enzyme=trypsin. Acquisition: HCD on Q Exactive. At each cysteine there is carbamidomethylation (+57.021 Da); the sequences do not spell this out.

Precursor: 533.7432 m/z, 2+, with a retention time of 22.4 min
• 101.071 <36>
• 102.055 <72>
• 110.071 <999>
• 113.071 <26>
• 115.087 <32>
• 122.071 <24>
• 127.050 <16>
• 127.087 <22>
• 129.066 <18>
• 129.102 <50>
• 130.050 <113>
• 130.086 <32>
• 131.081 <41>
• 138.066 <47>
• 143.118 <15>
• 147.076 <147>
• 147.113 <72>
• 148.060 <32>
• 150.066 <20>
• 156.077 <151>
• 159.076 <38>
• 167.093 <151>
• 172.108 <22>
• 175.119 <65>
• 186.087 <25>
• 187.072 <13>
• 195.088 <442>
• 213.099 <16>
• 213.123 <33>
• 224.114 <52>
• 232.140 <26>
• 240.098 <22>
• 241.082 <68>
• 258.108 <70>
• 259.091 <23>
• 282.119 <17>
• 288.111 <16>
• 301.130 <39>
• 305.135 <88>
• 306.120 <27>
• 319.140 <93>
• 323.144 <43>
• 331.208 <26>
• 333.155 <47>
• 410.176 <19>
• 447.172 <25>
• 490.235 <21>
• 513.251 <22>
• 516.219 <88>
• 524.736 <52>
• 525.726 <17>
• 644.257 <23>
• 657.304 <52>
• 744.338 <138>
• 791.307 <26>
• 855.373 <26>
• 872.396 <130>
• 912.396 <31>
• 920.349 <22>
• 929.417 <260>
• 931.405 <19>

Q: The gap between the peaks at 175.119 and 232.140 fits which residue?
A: With a residue mass of 57.021, glycine (G) matches the gap of 57.021.

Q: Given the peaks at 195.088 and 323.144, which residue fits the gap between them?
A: Observed 128.056, residue mass 128.059, matched to glutamine (Q).

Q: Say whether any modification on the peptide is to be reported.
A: None to report.

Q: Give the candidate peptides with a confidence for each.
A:
#1 HGQSGSSGHGR, 99%

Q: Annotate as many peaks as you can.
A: y1 175.119; y2 232.140; y5 513.251; y7 657.304; y8 744.338; y9 872.396; y10 929.417; b2 195.088; b3 323.144; b4 410.176; y9-NH3 855.373; y10-NH3 912.396; b3-H2O 305.135; b3-NH3 306.120; a2 167.093; prec-H2O²⁺ 524.736; internal GQ 186.087; internal SGH 282.119; Imm-Q 101.071; Imm-H 110.071

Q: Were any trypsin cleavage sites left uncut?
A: The peptide contains none.

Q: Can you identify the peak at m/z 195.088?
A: mz=195.088; ion=b2; description=the first 2 residues (HG), charge 1+

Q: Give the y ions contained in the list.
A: y1, y2, y5, y7, y8, y9 and y10.

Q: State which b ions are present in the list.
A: b2, b3 and b4.